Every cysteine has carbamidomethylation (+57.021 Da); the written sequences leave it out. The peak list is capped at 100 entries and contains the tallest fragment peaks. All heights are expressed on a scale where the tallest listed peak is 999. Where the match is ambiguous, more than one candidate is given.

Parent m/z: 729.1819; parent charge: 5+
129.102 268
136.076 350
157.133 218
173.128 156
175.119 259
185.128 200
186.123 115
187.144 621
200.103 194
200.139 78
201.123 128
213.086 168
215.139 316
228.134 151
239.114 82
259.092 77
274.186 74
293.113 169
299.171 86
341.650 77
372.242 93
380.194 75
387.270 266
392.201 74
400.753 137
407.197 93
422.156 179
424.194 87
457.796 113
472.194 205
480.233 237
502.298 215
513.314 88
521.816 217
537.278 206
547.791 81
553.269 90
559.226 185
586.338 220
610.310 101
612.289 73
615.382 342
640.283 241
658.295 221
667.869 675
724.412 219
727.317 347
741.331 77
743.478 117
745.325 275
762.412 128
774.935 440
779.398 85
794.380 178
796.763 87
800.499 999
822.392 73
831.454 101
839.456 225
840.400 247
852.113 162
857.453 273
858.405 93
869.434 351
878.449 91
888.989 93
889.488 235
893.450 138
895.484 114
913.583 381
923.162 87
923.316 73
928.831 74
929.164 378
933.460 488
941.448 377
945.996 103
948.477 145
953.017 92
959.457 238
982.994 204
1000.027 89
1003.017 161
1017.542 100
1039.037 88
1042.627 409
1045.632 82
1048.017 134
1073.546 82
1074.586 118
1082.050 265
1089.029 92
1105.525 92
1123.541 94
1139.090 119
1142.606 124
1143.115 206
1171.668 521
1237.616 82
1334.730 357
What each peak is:
175.119  y1
274.186  y2
387.270  y3
502.298  y4
615.382  y5
743.478  y6
372.242  y6^2
800.499  y7
400.753  y7^2
913.583  y8
1042.627  y9
521.816  y9^2
1171.668  y10
586.338  y10^2
1334.730  y11
667.869  y11^2
724.412  y12^2
774.935  y13^2
839.456  y14^2
888.989  y15^2
953.017  y16^2
1017.542  y17^2
1142.606  y19^2
857.453  y22^3
928.831  y24^3
472.194  b4
559.226  b5
658.295  b6
745.325  b7
858.405  b8
959.457  b9
480.233  b9^2
869.434  b16^2
933.460  b17^2
982.994  b18^2
640.283  b6-18
727.317  b7-18
840.400  b8-18
941.448  b9-18
1089.029  b20-18^2
173.128  SI-28 internal
186.123  GK internal
187.144  IT-28 internal
200.139  IN-28 internal
201.123  SI internal
215.139  IT internal
228.134  IN internal
239.114  TH internal
259.092  EE internal
293.113  YE internal
299.171  INA internal
380.194  HIE internal
422.156  YEE internal
424.194  NATH internal
136.076  imm(Y)
1143.115  y19^2+i
Leading candidate: GNYHSVSITINATHIEQVETLYEELGKIDIVR (99%)
Modifications: none
Formula: C161H257N43O53
Calculated mass: 3640.8737 Da
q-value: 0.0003
From protein: UPF0250 protein YbeD (ybeD, P0A8J6)
Organism: Escherichia coli
Precursor neutral mass: 3640.873 Da
Residues whose order the peaks leave open: G1-H4, N11-T13, H14-I15

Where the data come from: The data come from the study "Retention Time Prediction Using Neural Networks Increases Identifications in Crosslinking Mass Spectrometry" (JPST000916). The sample analysed here came from Escherichia coli. Digestion: trypsin. The mass spectrometer was Q Exactive.